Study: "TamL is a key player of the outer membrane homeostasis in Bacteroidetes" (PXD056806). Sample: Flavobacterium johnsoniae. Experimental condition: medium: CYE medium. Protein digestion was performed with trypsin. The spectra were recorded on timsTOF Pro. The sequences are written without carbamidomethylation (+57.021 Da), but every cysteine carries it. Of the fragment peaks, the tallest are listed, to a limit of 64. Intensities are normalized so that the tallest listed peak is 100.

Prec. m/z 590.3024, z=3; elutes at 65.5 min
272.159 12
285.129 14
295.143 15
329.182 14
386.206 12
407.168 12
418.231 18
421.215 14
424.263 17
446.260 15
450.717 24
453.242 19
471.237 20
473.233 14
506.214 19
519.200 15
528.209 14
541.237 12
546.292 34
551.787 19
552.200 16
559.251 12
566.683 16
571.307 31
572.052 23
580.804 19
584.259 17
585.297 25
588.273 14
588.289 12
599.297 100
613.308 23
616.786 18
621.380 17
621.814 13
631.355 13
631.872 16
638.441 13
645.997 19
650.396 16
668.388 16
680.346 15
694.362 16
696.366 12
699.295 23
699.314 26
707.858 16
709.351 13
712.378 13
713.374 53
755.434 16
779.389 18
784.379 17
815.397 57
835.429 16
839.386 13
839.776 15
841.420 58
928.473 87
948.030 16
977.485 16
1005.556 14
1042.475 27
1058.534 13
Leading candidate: FHVTNIELVQDYYK (fairly high, 90%)
Modified residues: none; Calculated monoisotopic mass: 1767.8832 Da; Error: +1.2 ppm; Cleavages seen: 6 of 13; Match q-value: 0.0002; Protein match: KDO2-lipid IV(A) lauroyltransferase (SAMN05444388_11431, A0A1M5UKN0); Location: 95-108; Precursor neutral mass: 1767.885 Da
Ion assignments:
ion	m/z
y3	473.233
y4	588.273
y6	815.397
y7	928.473
b5	599.297
b6	712.378
b7	841.420
b7^2	421.215
y5-NH3	699.295
b6-H2O	694.362
int TNI	329.182